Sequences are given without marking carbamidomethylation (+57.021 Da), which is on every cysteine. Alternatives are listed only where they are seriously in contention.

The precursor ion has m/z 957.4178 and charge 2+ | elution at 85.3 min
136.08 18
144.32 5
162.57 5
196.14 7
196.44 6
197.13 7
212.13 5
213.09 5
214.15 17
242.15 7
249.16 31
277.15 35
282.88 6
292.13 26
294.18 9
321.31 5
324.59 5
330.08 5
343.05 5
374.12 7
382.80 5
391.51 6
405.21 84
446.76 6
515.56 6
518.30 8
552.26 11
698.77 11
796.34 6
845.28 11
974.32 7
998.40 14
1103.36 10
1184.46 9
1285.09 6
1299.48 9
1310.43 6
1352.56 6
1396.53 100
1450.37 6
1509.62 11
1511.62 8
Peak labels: [(294.18, "y2"), (552.26, "y4"), (796.34, "y6"), (998.40, "y8"), (1184.46, "y10"), (1299.48, "y11"), (1396.53, "y12"), (698.77, "y12++"), (1509.62, "y13"), (277.15, "b2"), (405.21, "b3"), (518.30, "b4"), (249.16, "a2"), (213.09, "PD internal"), (214.15, "QL-CO internal"), (242.15, "QL internal"), (292.13, "YQ internal"), (374.12, "EDE internal"), (136.08, "Y immonium")]
Leading candidate: IYQLPDADSDEDEEFK
Confidence in the match: 0.99
Other possibilities: none close
Modified residues: none; Mass error: -0.2 ppm; Cleavages seen: 9 of 15; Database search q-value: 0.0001; Source protein: Septin (zgc:63587, A0A671TLZ5)

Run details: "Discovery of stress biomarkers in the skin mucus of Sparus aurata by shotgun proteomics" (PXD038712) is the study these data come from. The sample is from Sparus aurata. Sample details: material: skin mucus; treatment: hypoxia. Proteolysis: trypsin. The measurements were made on Q Exactive.